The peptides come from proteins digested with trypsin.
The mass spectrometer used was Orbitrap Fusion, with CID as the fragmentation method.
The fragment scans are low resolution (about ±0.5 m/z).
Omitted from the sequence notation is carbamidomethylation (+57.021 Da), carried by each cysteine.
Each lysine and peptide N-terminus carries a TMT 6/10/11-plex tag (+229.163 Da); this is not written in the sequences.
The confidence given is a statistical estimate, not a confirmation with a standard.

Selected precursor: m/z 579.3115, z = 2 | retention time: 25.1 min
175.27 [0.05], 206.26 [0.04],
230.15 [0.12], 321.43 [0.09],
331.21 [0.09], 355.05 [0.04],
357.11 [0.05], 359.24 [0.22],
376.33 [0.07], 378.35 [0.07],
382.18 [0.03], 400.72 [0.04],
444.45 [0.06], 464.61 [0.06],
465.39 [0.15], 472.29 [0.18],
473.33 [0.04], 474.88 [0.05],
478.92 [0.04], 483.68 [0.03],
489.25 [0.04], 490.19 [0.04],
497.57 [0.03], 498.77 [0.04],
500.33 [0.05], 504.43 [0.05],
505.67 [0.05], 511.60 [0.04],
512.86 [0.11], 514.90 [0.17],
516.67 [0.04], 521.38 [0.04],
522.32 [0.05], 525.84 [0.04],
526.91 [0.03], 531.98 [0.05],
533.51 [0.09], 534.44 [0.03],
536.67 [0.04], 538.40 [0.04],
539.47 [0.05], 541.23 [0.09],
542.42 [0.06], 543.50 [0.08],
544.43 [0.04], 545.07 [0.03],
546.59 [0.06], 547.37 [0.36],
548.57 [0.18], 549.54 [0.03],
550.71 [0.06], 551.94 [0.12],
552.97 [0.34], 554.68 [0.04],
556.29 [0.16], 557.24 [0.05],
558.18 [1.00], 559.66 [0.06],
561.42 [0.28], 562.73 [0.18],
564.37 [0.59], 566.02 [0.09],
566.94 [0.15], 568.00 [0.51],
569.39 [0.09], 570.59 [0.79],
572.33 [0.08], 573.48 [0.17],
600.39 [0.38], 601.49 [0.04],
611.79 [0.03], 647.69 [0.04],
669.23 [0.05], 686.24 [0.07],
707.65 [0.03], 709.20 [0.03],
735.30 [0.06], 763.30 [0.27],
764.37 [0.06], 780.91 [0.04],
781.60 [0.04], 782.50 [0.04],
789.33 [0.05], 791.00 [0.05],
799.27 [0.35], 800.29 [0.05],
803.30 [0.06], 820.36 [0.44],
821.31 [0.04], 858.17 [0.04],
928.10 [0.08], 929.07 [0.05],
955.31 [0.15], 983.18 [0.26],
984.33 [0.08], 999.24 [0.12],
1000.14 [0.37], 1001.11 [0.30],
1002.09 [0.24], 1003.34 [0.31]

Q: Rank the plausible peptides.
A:
  EIQYGYR | 99%

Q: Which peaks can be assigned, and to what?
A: 558.18 -> y4+, 686.24 -> y5+ +Q, 799.27 -> y6+ +I, 359.24 -> b1+ +E, 472.29 -> b2+ +I, 600.39 -> b3+ +Q, 763.30 -> b4+ +Y, 820.36 -> b5+ +G, 541.23 -> y4-NH3+, 669.23 -> y5-NH3+, 803.30 -> b5-NH3+, 331.21 -> a1+, 572.33 -> a3+, 570.59 -> precursor-H2O++, 473.33 -> b2+ iso1, 601.49 -> b3+ iso1, 764.37 -> b4+ iso1, 800.29 -> y6+ iso1, 821.31 -> b5+ iso1

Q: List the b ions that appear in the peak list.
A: b1, b2, b3, b4 and b5.

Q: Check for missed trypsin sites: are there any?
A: No site was missed.

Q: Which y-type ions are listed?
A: y4, y5 and y6.

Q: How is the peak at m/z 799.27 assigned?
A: The peak at m/z 799.27 is the ion y6+, which here means the last 6 residues (IQYGYR), charge 1+.